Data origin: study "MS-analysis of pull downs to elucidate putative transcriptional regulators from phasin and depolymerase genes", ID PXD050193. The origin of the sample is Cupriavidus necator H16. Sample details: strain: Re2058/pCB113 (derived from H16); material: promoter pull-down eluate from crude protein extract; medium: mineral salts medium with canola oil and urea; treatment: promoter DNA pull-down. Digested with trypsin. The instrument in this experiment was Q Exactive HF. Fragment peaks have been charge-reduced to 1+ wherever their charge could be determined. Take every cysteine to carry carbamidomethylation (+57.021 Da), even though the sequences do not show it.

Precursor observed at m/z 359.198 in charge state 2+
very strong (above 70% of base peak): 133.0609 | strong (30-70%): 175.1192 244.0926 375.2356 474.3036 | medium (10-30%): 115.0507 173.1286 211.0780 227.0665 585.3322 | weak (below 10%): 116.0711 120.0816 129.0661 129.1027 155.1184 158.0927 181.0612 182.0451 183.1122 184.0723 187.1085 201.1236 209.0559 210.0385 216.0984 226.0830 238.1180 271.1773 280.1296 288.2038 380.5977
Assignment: AGDVVTR, probability 0.90
Mods: none | Calculated mass: 716.3817 Da | Bond coverage: 4 of 6 | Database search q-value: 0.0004 | From protein: TIGR03756 family integrating conjugative element protein (DDK22_19665, A0A367PFN7) | Position in protein: 223-229 | Protein's organism: Cupriavidus necator
Marked peaks:
129.0661 b2
158.0927 y1-NH3
173.1286 internal VT-CO
175.1192 y1
183.1122 internal VT-H2O
201.1236 internal VT
216.0984 a3
226.0830 b3-H2O
244.0926 b3
375.2356 y3
474.3036 y4